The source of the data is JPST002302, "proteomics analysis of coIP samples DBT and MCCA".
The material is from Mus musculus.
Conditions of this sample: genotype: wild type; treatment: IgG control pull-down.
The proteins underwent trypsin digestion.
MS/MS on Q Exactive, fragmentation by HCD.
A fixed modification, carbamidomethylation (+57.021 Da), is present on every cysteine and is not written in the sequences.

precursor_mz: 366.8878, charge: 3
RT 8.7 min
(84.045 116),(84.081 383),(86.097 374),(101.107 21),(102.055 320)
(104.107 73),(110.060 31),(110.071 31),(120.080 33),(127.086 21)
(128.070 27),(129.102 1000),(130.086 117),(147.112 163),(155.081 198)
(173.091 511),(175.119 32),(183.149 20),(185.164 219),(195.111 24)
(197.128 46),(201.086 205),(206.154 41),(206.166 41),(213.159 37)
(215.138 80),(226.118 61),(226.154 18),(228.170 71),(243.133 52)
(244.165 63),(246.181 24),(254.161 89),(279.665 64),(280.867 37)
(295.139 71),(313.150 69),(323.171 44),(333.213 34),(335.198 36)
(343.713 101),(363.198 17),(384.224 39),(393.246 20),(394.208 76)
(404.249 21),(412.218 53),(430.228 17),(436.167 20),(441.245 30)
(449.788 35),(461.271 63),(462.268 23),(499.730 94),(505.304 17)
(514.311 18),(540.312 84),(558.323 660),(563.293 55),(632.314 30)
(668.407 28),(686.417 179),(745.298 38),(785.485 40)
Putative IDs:
1. AELVKPGASVK, 99%
Monoisotopic mass: 1097.6445 Da; Precursor mass error: -2.6 ppm; Matched intensity: 83%; Bonds covered: 10 of 10; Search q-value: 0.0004
Ion assignments: 147.112: y1+ +K, 246.181: y2+ +V, 333.213: y3+ +S, 404.249: y4+ +A, 461.271: y5+ +G, 558.323: y6+ +P, 279.665: y6++, 686.417: y7+ +K, 343.713: y7++, 785.485: y8+ +V, 393.246: y8++, 449.788: y9++ +L, 514.311: y10++ +E, 201.086: b2+ +AE, 129.102: y1-H2O+, 130.086: y1-NH3+, 228.170: y2-H2O+, 540.312: y6-H2O+, 668.407: y7-H2O+, 335.198: y7-NH3++, 505.304: y10-H2O++, 173.091: a2+, 127.086: int(PG-CO), 155.081: int(PG), 185.164: int(LV-CO), 213.159: int(LV), 215.138: int(EL-CO), 226.118: int(PGA), 226.154: int(KP), 243.133: int(EL), 313.150: int(PGAS), 412.218: int(PGASV), 84.045: E-H2O immonium, 84.081: K-NH3 immonium, 86.097: L/I immonium, 101.107: K immonium, 102.055: E immonium